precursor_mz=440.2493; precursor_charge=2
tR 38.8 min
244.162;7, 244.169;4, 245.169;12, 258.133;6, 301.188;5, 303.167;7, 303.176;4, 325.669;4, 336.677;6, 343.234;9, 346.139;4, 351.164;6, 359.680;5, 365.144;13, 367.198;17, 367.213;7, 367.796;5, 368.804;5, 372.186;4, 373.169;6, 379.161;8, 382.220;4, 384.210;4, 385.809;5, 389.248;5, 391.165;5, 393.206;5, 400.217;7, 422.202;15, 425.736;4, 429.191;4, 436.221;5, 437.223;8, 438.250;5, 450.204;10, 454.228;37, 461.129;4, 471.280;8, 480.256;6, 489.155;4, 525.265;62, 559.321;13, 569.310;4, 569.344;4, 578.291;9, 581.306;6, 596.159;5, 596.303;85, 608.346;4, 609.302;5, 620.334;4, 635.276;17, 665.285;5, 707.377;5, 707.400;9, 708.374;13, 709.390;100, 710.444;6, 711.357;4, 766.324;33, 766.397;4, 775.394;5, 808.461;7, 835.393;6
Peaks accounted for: {"y3 +GYK": 367.198, "y4 +S": 454.228, "y5 +A": 525.265, "y6 +A": 596.303, "y7 +L": 709.390, "y8 +V": 808.461, "y4-H2O": 436.221, "y6-H2O": 578.291, "internal-ASGY": 379.161}
Matches:
  AVLAASGYK: 99%
Chemical formula: C40H66N10O12
Calculated mass: 878.4862 Da
Mass error: -2.4 ppm
Share of listed intensity explained: 47%
Backbone bonds with an ion: 6 of 8
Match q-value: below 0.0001
Protein match: CUE domain-containing protein 5 (SPBC16E9.02c, O14319)
Position in protein: 39-47

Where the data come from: Sample species: Schizosaccharomyces pombe 927. The study identifies translational activators (Cbp7, Cbp8) and partners controlling Cytb and Cox1 synthesis in fission yeast mitochondria. cMyc-tagged Cbp7, Mrh5 and Ppr4 were immunoprecipitated from mitochondrial extracts, with an untagged wild type as control, and co-purifying proteins were identified by LC-MS/MS. The sample: material: mitochondria; extract: anti-cMyc immunoprecipitate. The proteins underwent trypsin digestion. The measurements were made on timsTOF Pro.